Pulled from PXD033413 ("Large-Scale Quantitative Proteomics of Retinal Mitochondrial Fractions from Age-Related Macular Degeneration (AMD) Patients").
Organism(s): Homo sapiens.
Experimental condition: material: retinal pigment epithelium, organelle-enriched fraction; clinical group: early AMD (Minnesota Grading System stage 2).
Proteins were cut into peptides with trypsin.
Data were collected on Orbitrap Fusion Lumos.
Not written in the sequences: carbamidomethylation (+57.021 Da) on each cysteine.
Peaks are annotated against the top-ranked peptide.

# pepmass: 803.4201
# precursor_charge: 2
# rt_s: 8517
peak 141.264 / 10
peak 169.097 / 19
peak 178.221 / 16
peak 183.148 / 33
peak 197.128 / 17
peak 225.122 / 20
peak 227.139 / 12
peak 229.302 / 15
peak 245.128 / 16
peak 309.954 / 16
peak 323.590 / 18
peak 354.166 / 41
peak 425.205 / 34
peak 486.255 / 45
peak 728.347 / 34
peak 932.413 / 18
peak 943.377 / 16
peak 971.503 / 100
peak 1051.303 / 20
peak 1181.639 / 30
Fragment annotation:
ion	m/z
y(9)	971.503
y(9)++	486.255
y(11) +PL	1181.639
b(2) +[-17.0265]-QL	225.122
b(3) +E	354.166
b(4) +A	425.205
y(2)-NH3	227.139
a(2)	197.128
internal AP	169.097
Rank 1: [-17.0265]-QLEAPLPPMMASLPK, fairly confident
PTMs: cyclisation to pyroglutamate on the N-terminus
Formula: C73H120N16O20S2
Calculated mass: 1604.8306 Da
Bond coverage: 4 of 14
Neutral mass: 1604.826 Da
Order taken from the database: Q1-L2, P5-L6, P7-K15